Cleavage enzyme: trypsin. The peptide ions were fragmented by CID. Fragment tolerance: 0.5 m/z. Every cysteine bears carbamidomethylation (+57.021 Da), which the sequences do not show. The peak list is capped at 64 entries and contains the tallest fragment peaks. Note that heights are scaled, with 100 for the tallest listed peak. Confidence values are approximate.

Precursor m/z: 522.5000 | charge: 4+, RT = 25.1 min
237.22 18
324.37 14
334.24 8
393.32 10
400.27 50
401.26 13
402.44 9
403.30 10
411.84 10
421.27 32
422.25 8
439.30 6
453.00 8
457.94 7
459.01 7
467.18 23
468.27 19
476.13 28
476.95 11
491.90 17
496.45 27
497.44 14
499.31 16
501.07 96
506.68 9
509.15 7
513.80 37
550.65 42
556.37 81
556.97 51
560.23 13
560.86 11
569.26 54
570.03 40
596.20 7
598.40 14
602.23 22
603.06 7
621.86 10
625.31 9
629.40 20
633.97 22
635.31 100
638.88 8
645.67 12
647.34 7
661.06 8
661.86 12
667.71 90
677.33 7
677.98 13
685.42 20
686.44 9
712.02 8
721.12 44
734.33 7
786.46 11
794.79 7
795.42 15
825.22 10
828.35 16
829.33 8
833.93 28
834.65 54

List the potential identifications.
SPVHPESSEGEEHSVVPQR [0.99]

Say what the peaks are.
400.27: y3 +PQR | 499.31: y4 +V | 598.40: y5 +V | 685.42: y6 +S | 633.97: y11²⁺ | 677.33: y12²⁺ +S | 721.12: y13²⁺ +S | 833.93: y15²⁺ +PE | 556.37: y15³⁺ | 602.23: y16³⁺ +H | 635.31: y17³⁺ +V | 667.71: y18³⁺ +P | 421.27: b4 | 647.34: b6 +PE | 324.37: b6²⁺ | 734.33: b7 +S | 794.79: b15²⁺ | 712.02: y13-H2O²⁺ | 476.13: b9²⁺ or y8²⁺ | 401.26: y3 M+1 | 422.25: b4 M+1 | 686.44: y6 M+1

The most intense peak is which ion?
m/z 635.31 represents y17³⁺, namely the last 17 residues (VHPESSEGEEHSVVPQR), charge 3+.